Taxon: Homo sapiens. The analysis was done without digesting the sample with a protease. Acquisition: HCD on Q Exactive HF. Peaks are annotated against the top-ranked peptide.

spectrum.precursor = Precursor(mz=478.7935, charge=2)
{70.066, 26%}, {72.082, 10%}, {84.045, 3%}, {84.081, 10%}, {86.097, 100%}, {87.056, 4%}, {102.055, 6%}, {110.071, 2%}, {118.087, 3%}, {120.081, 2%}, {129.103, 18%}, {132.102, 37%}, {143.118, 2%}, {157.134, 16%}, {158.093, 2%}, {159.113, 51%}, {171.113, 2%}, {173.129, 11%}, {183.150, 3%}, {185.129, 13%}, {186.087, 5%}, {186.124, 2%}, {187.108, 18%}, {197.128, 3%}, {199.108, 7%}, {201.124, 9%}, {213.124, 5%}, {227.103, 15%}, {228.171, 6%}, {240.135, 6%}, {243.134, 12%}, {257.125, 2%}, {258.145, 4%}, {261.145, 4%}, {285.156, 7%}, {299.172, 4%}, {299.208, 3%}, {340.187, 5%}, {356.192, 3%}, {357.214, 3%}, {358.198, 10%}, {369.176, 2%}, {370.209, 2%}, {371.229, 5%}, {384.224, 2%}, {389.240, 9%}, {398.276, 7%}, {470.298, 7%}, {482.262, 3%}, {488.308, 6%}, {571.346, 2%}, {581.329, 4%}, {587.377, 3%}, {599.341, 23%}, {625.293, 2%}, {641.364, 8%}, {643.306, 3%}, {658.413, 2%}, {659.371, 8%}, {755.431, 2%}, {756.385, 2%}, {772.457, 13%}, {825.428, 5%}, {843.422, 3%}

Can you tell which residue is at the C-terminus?
Leucine or isoleucine, symbol L/I.

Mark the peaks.
86.097: L/I immonium
132.102: y1
157.134: a2
772.457: y7
185.129: b2
243.134: y2-H2O
84.081: K-NH3 immonium
72.082: V immonium
389.240: y3
470.298: y4-H2O
398.276: int AVVK
285.156: int NAV
102.055: E immonium
488.308: y4
228.171: int VK
240.135: int KE-H2O
186.087: int AN
371.229: y3-H2O
299.172: b3
258.145: int KE
87.056: N immonium
261.145: y2
587.377: y5
357.214: int VKE
356.192: int ANAV
84.045: E-H2O immonium
143.118: int AV-CO
171.113: int AV
384.224: int NAVV
370.209: b4
257.125: int ANA
658.413: y6
158.093: int AN-CO
755.431: y7-NH3

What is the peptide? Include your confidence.
IANAVVKEL
Posterior probability: 99%

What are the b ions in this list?
b2, b3 and b4.